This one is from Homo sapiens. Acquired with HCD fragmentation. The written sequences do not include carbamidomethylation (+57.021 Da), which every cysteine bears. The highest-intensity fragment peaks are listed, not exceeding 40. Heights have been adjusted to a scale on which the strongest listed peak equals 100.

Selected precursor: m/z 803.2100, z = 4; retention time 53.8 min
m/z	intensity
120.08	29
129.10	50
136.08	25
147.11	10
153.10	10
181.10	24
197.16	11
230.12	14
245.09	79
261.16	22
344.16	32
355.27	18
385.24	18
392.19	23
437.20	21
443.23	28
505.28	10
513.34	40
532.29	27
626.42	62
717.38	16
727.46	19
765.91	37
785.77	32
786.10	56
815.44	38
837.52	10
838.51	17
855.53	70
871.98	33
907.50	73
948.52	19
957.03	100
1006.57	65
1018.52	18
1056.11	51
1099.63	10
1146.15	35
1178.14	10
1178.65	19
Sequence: KILSAITQPM(ox)VVVAIVGLYRTGKSYLMNK
Assignment confidence: firm
Monoisotopic mass: 3208.8080 Da
Precursor mass error: +0.9 ppm
Matched intensity: 85%
Bonds covered: 15 of 28
Organism: Homo sapiens
Precursor neutral mass: 3208.811 Da
Interpreted peaks: 147.11 = y1; 261.16 = y2; 392.19 = y3; 505.28 = y4; 765.91 = y13²⁺; 815.44 = y14²⁺; 871.98 = y15²⁺; 907.50 = y16²⁺; 957.03 = y17²⁺; 1006.57 = y18²⁺; 1056.11 = y19²⁺; 1178.14 = y21²⁺; 785.77 = y21³⁺; 355.27 = b3; 513.34 = b5; 626.42 = b6; 855.53 = b8; 1099.63 = b10; 129.10 = y1-H2O; 948.52 = y17-NH3²⁺; 1146.15 = y21-CH4SO²⁺; 837.52 = b8-H2O; 838.51 = b8-NH3; 245.09 = PM(ox) internal; 344.16 = PM(ox)V internal; 385.24 = ILSA internal; 443.23 = PM(ox)VV internal; 136.08 = imm(Y); 786.10 = y21³⁺ isotope; 1178.65 = y21²⁺ isotope